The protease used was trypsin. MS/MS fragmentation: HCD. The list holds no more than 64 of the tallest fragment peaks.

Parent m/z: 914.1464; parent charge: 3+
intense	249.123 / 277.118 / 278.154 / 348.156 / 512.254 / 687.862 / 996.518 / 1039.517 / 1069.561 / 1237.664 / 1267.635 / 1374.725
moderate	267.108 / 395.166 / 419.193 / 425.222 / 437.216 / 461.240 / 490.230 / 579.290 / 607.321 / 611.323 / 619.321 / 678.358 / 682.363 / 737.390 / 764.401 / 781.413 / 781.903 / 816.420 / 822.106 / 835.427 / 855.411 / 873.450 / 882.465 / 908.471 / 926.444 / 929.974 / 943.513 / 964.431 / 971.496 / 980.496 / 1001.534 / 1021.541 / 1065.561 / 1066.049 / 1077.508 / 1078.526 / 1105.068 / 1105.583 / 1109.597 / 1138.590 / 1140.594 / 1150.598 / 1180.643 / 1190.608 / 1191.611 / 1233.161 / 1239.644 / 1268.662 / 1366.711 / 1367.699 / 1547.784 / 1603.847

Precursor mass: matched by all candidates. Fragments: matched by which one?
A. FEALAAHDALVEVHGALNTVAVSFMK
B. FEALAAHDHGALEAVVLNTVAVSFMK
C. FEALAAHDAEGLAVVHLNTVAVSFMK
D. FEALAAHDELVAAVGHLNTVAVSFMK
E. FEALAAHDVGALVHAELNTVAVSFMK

Answer: A
Matched b and y ion counts: 30 for A, 21 for B, 22 for C, 23 for D and 21 for E.

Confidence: 99%
Assignments:
ion	m/z
a2	249.12
b2	277.12
y2	278.15
b3	348.16
int(AAHD)	395.17
b8-18^2	419.19
y3	425.22
int(HDAL)	437.22
b4	461.24
y4	512.25
y5	611.32
y6	682.36
y13^2	687.86
y14^2	737.39
y7-17	764.40
b16^2	816.42
y24^3	822.11
b8	855.41
y8	882.47
precursor-17^3	908.47
b9	926.44
b18^2	929.97
y18^2	943.51
b19-18^2	971.50
b19^2	980.50
y9	996.52
b10	1039.52
b21^2	1065.56
y20^2	1069.56
y21^2	1105.07
y10	1109.60
b11	1138.59
y22^2	1140.59
y11	1180.64
y12	1237.66
a12	1239.64
b12	1267.64
b13	1366.71
y13	1374.73